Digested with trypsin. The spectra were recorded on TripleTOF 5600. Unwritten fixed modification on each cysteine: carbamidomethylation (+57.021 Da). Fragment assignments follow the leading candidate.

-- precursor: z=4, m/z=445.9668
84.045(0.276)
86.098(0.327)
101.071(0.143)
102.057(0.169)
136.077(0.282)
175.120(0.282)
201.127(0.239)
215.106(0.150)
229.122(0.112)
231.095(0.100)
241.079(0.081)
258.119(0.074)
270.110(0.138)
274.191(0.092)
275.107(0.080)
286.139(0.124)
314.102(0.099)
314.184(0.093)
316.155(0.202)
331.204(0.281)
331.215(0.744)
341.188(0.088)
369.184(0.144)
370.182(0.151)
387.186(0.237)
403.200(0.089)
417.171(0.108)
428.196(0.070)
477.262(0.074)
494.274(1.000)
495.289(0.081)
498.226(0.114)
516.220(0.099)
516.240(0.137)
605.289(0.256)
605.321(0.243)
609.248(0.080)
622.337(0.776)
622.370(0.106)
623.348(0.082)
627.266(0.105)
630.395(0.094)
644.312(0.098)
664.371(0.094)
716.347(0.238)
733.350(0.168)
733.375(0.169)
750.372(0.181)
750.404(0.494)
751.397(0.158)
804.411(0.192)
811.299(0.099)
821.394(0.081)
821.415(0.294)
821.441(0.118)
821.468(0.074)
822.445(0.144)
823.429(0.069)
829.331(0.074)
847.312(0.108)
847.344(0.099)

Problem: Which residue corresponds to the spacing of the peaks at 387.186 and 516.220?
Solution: The observed gap, 129.034, agrees with the residue mass of glutamate (E), 129.043.

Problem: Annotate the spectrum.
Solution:
ion	m/z
y1	175.12
y2	274.19
y3	331.20
y4	494.27
y5	622.34
y6	750.40
y7	821.42
b2	215.11
b3	286.14
b4	387.19
b5	516.22
b8	847.34
y3-NH3	314.18
y6-NH3	733.38
y7-NH3	804.41
b4-H2O	369.18
b5-H2O	498.23
b6-H2O	627.27
b8-H2O	829.33
DL internal	229.12
imm. E-H2O	84.05
imm. L/I	86.10
imm. Q	101.07
imm. E	102.06
imm. Y	136.08

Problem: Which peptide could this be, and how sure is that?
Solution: VDATEESDLAQQYGVR, almost certain, 99%

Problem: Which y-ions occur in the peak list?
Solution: y1, y2, y3, y4, y5, y6 and y7.